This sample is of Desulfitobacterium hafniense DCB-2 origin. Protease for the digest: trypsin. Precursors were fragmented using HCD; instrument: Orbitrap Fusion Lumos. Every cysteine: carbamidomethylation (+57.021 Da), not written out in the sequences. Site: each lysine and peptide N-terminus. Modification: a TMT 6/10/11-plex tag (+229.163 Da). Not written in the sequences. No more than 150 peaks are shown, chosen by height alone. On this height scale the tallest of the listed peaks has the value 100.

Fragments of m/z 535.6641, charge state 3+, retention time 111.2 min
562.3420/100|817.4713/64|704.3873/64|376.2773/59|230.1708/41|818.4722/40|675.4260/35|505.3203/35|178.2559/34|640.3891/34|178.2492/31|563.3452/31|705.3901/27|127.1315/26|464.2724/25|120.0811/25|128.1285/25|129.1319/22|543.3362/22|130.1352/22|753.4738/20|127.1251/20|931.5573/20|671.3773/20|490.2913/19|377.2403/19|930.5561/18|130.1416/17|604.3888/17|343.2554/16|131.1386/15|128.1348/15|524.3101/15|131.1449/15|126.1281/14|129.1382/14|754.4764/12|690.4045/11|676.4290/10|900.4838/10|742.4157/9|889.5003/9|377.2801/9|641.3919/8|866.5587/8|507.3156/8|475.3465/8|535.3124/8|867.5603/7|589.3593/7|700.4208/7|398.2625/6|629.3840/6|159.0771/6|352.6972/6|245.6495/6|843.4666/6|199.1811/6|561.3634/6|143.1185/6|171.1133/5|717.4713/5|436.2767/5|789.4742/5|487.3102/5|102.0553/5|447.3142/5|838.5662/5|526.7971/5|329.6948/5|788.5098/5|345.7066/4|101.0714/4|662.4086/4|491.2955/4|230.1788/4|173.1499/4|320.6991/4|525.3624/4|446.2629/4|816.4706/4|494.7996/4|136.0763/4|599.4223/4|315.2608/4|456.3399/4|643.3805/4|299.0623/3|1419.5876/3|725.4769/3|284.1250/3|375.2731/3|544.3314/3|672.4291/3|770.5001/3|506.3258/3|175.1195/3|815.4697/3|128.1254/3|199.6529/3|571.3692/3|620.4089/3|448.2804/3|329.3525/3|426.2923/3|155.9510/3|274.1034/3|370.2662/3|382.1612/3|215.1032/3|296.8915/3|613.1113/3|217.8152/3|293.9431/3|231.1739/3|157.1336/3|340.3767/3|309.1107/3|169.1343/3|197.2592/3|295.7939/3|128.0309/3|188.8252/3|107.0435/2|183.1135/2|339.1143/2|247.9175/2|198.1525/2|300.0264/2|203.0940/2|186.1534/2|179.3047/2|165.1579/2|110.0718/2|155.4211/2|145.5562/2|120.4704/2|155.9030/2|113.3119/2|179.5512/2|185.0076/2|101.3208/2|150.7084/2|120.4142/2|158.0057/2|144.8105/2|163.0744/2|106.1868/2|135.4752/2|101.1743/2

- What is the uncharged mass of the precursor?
  Mass (neutral) 1603.970 Da, computed as (m/z − 1.00728) × 3.

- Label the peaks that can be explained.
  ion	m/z
y1 +K	376.2773
y2 +E	505.3203
y3 +G	562.3420
y4 +L	675.4260
y5 +L	788.5098
b1 +L	343.2554
b2 +M[+15.9949]	490.2913
b3 +V	589.3593
b4 +D	704.3873
b5 +L	817.4713
b6 +L	930.5561
y2-H2O	487.3102
y3-H2O	544.3314
y5-H2O	770.5001
b2-CH4SO	426.2923
b3-CH4SO	525.3624
b4-CH4SO	640.3891
b5-CH4SO	753.4738
b6-CH4SO	866.5587
a1	315.2608
a3	561.3634
a5	789.4742
int LG-CO	143.1185
int LG	171.1133
int VD	215.1032
imm. E	102.0553
tag ion	230.1708
tag reporter	126.1281
tag reporter	127.1251
tag reporter	127.1315
tag reporter	128.1254
tag reporter	128.1285
tag reporter	128.1348
tag reporter	129.1319
tag reporter	129.1382
tag reporter	130.1352
tag reporter	130.1416
tag reporter	131.1386
tag reporter	131.1449
tag ion+i	231.1739
y1+i	377.2801
b2+i	491.2955
y2+i	506.3258
y3+i	563.3452
b4-CH4SO+i	641.3919
y4+i	676.4290
b4+i	705.3901
b5-CH4SO+i	754.4764
b5+i	818.4722
b6-CH4SO+i	867.5603
b6+i	931.5573

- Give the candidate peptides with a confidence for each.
  LM[+15.9949]VDLLLGEK
Probability correct: 99%
Alternative assignments: -
Probably co-isolated: LEAFQALVEK/3 at m/z 535.99, with b3 543.3362, y3 604.3888, b4 690.4045, y4 717.4713, b6 889.5003